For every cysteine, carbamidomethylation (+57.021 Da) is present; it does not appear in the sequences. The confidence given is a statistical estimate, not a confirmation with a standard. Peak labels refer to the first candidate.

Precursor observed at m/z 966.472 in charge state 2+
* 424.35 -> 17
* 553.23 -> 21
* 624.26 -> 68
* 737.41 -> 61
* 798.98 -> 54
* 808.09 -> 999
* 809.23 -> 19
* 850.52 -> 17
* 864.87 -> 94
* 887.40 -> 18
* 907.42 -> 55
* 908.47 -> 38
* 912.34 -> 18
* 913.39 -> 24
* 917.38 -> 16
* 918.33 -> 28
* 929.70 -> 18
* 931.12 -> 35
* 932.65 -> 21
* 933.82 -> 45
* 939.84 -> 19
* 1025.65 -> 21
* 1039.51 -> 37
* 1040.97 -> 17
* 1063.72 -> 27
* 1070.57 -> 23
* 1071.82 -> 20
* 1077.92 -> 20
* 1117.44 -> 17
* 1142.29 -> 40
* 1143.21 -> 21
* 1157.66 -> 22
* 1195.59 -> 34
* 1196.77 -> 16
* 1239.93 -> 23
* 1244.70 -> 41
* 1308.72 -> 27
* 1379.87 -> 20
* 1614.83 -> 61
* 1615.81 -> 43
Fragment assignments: 553.23 y4; 624.26 y5 +A; 737.41 y6 +L; 850.52 y7 +L; 907.42 y8 +G; 1070.57 y9 +Y; 1157.66 y10 +S; 1244.70 y11 +S; 1614.83 y15; 808.09 y15^2; 864.87 y16^2 +I; 1025.65 b10; 1195.59 b12 +GL; 1308.72 b13 +L; 798.98 y15-H2O^2; 908.47 y8 13C; 1196.77 b12 13C; 1615.81 y15 13C
Call: GFIPSGESSYGLLAENYK (confident, 99%)
PTMs: none | Chemical formula: C88H130N20O29 | Calculated monoisotopic mass: 1930.9313 Da | Matched intensity: 76% | Backbone bonds with an ion: 10 of 17 | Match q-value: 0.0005 | From protein: Latent-transforming growth factor beta-binding protein 1 (LTBP1, A0A8V0XPE8) | Location: 1344-1361 | Precursor neutral mass: 1930.929 Da

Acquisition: The origin of the sample is Gallus gallus. Sample details: strain: Lohmann Tradition laying hens; material: egg vitelline membrane; time: 28 days storage; treatment: storage at 4 °C. Digestion of the proteins employed trypsin. Acquisition was done on LTQ Orbitrap Velos. MS2 resolution: low (0.5 m/z tolerance).